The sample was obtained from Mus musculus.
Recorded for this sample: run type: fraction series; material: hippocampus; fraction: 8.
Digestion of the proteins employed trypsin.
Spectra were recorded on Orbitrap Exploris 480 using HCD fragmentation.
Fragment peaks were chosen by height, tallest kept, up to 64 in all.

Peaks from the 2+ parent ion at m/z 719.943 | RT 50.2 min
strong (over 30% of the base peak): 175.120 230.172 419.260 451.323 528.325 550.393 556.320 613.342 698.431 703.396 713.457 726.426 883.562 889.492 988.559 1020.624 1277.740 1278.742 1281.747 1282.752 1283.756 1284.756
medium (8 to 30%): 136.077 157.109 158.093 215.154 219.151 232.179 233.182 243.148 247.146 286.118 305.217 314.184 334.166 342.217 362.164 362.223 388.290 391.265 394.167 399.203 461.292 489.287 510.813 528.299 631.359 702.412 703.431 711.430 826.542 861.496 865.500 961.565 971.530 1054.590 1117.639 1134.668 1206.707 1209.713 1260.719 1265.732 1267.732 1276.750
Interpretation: [TMTpro]-NHGLYVK[TMTpro]
Confidence: very strong
Runners-up: none
Modifications: a TMTpro tag on the N-terminus and a TMTpro tag on K7; Chemical formula: C54[13C]14H109N13[15N]4O16; Matched intensity: 43%; Cleavages seen: 6 of 6; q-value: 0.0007; From protein: Neutral alpha-glucosidase AB (Ganab, Q8BHN3); Position in protein: 485-491; Protein's organism: Mus musculus; Neutral mass: 1437.871 Da; Order not shown by the fragments: none
Matched peaks: y1 (451.32), b5 (889.49), b3 (613.34), b4 (726.43), y3 (713.46), y5 (883.56), b1 (419.26), y2 (550.39), b2 (556.32), b6 (988.56), y6 (1020.62), a2 (528.33), a4 (698.43), y4 (826.54), intact tag (305.22), a1 (391.27), a5 (861.50), y6^2 (510.81), immonium Y (136.08), b6-NH3 (971.53), precursor-NH3^2 (711.43)